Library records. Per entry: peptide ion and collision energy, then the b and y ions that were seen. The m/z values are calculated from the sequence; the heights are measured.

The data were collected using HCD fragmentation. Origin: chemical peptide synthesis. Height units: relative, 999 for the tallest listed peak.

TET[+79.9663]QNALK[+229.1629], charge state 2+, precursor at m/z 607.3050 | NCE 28
[
376.276: 999 <y1>
489.360: 889 <y2>
674.440: 739 <y4>
560.397: 619 <y3>
231.098: 230 <b2>
802.498: 140 <y5>
725.250: 80 <b6>
412.112: 60 <b3>
401.753: 40 <y5++>
]

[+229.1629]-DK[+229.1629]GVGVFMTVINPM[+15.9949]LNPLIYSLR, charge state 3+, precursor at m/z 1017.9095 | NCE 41
[
581.355: 999 <b7++>
507.821: 619 <b6++>
646.875: 579 <b8++>
697.399: 529 <b9++>
861.519: 500 <y7>
458.287: 340 <b5++>
1382.763: 300 <b21++>
1088.646: 240 <y9>
975.562: 230 <y8>
915.566: 220 <b5>
1014.635: 210 <b6>
1393.791: 200 <b9>
1161.703: 170 <b7>
538.298: 110 <y4>
746.934: 110 <b10++>
858.545: 110 <b4>
175.119: 100 <y1>
1292.744: 90 <b8>
345.197: 80 <b1>
429.776: 80 <b4++>
651.382: 80 <y5>
759.477: 70 <b3>
702.455: 50 <b2>
860.497: 50 <b12++>
1332.734: 50 <y11>
1492.860: 50 <b10>
764.466: 40 <y6>
288.203: 30 <y2>
375.235: 30 <y3>
380.242: 30 <b3++>
803.476: 30 <b11++>
351.731: 20 <b2++>
666.871: 20 <y11++>
1235.682: 20 <y10>
1446.777: 20 <y12>
1605.944: 20 <b11>
1719.987: 20 <b12>
431.263: 10 <y7++>
]

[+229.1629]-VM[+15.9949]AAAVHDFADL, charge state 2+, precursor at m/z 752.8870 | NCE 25
[
687.340: 999 <b11++>
629.826: 649 <b10++>
520.773: 579 <b8++>
594.308: 549 <b9++>
788.454: 220 <b6>
463.260: 160 <b7++>
717.320: 130 <y6>
689.385: 80 <b5>
925.513: 50 <b7>
618.348: 30 <b4>
329.239: 20 <b1>
816.389: 20 <y7>
1040.540: 20 <b8>
247.129: 10 <y2>
318.166: 10 <y3>
465.234: 10 <y4>
]

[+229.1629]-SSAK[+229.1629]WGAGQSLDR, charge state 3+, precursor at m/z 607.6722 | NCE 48
[
175.119: 999 <y1>
538.319: 230 <b6++>
404.234: 210 <b2>
317.202: 170 <b1>
416.768: 170 <b4++>
475.271: 170 <b3>
803.401: 150 <y8>
602.348: 120 <b8++>
573.837: 90 <b7++>
290.146: 80 <y2>
989.480: 80 <y9>
403.230: 70 <y3>
666.377: 70 <b9++>
490.262: 60 <y4>
509.808: 60 <b5++>
746.379: 50 <y7>
618.321: 20 <y5>
709.391: 20 <y11++>
709.893: 20 <b10++>
]

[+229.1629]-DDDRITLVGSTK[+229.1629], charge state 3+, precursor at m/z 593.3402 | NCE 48
[
460.224: 999 <b2>
575.251: 909 <b3>
621.377: 839 <y4>
376.276: 789 <y1>
345.197: 739 <b1>
366.180: 719 <b4++>
477.323: 320 <y2>
720.445: 290 <y5>
564.355: 250 <y3>
473.246: 160 <b6++>
529.788: 100 <b7++>
602.385: 100 <y9++>
659.898: 90 <y10++>
833.529: 90 <y6>
731.352: 60 <b4>
934.577: 60 <y7>
1047.661: 60 <y8>
579.322: 50 <b8++>
607.833: 50 <b9++>
422.722: 40 <b5++>
717.412: 40 <y11++>
945.484: 30 <b6>
1058.568: 30 <b7>
239.165: 20 <y2++>
]

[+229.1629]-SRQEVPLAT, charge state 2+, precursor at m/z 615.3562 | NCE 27
[
555.827: 999 <b8++>
520.309: 629 <b7++>
401.239: 260 <y4>
463.766: 240 <b6++>
415.240: 220 <b5++>
829.473: 220 <b5>
365.706: 150 <b4++>
730.405: 100 <b4>
1039.610: 80 <b7>
191.103: 70 <y2>
120.066: 40 <y1>
500.308: 30 <y5>
1110.647: 30 <b8>
473.303: 10 <b2>
]